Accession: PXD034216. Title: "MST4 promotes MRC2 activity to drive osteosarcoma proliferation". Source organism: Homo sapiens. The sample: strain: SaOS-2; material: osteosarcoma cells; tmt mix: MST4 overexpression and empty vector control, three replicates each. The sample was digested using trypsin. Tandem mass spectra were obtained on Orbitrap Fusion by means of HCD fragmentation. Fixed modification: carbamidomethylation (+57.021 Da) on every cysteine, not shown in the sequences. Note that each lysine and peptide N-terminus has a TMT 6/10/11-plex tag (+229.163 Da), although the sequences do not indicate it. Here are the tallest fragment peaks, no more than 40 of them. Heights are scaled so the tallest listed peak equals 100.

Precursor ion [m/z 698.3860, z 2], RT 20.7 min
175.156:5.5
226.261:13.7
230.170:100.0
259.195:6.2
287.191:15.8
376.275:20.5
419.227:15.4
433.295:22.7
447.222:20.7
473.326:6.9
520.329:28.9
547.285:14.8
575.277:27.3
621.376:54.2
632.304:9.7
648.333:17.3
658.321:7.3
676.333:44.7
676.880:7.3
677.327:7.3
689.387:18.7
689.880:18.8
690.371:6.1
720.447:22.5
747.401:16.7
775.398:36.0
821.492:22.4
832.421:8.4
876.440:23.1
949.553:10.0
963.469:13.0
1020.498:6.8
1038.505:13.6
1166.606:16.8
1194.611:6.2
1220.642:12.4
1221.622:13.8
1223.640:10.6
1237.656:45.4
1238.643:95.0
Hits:
1. GCQTVTSGK (99%)
Modifications: only the fixed ones | Intensity explained: 68% | Backbone bonds with an ion: 8 of 8 | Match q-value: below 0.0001 | Protein: Serine/threonine-protein kinase MRCK alpha (CDC42BPA, Q5VT25) | Position in protein: 1313-1321 | Order not shown by the fragments: none
Fragment ions:
y1: 376.275
y2: 433.295
y3: 520.329
y4: 621.376
y5: 720.447
y6: 821.492
y7: 949.553
b1: 287.191
b2: 447.222
b3: 575.277
b4: 676.333
b5: 775.398
b6: 876.440
b7: 963.469
b8: 1020.498
b4-H2O: 658.321
a1: 259.195
a2: 419.227
a3: 547.285
a4: 648.333
a5: 747.401
precursor-H2O^2: 689.387
precursor-NH3^2: 689.880
cleaved tag: 230.170